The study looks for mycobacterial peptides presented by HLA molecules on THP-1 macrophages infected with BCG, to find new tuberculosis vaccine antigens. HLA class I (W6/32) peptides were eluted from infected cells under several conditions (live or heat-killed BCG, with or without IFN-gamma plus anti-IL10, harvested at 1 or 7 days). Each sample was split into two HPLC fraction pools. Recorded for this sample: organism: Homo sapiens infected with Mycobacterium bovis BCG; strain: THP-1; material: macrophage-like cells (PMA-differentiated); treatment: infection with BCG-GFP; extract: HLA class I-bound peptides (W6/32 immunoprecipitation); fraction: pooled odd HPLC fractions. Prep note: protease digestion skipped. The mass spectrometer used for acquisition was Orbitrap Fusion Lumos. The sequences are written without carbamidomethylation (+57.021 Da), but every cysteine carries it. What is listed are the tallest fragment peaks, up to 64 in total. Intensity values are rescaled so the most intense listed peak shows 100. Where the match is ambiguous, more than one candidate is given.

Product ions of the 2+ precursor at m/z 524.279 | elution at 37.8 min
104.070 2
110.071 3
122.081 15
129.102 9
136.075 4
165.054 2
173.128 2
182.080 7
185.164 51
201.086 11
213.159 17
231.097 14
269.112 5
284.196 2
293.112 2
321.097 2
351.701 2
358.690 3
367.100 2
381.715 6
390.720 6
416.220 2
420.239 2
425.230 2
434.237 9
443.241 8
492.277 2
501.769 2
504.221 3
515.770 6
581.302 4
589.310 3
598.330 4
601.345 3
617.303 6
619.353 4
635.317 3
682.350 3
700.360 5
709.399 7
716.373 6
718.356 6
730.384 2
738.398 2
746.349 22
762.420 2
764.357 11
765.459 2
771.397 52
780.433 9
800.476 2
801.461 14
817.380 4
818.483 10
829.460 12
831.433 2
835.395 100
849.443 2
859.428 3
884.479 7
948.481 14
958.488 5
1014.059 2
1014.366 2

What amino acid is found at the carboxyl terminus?
A (alanine).

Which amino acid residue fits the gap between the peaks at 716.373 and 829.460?
Gap 113.087: leucine or isoleucine (L/I), residue mass 113.084.

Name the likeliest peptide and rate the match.
VIAERM(ox)IEA
P(correct): 0.99

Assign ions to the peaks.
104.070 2 unassigned
110.071 3 unassigned
122.081 15 unassigned
129.102 9 unassigned
136.075 4 unassigned
165.054 2 unassigned
173.128 2 unassigned
182.080 7 unassigned
185.164 51 a2
201.086 11 y2-H2O
213.159 17 b2
231.097 14 unassigned
269.112 5 unassigned
284.196 2 b3
293.112 2 unassigned
321.097 2 unassigned
351.701 2 unassigned
358.690 3 b6(2+)
367.100 2 unassigned
381.715 6 unassigned
390.720 6 unassigned
416.220 2 unassigned
420.239 2 unassigned
425.230 2 unassigned
434.237 9 unassigned
443.241 8 unassigned
492.277 2 p-CH4SO(2+)
501.769 2 unassigned
504.221 3 internal AERM(ox)
515.770 6 unassigned
581.302 4 unassigned
589.310 3 unassigned
598.330 4 unassigned
601.345 3 unassigned
617.303 6 y5-H2O
619.353 4 unassigned
635.317 3 y5
682.350 3 unassigned
700.360 5 y6-CH4SO
709.399 7 unassigned
716.373 6 b6
718.356 6 unassigned
730.384 2 unassigned
738.398 2 unassigned
746.349 22 y6-H2O
762.420 2 unassigned
764.357 11 y6
765.459 2 b7-CH4SO
771.397 52 y7-CH4SO
780.433 9 unassigned
800.476 2 unassigned
801.461 14 a7
817.380 4 y7-H2O
818.483 10 unassigned
829.460 12 b7
831.433 2 unassigned
835.395 100 y7
849.443 2 unassigned
859.428 3 unassigned
884.479 7 y8-CH4SO
948.481 14 y8
958.488 5 unassigned
1014.059 2 unassigned
1014.366 2 unassigned

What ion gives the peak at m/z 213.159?
The signal at m/z 213.159 is annotated b2: the first 2 residues (VI), charge 1+.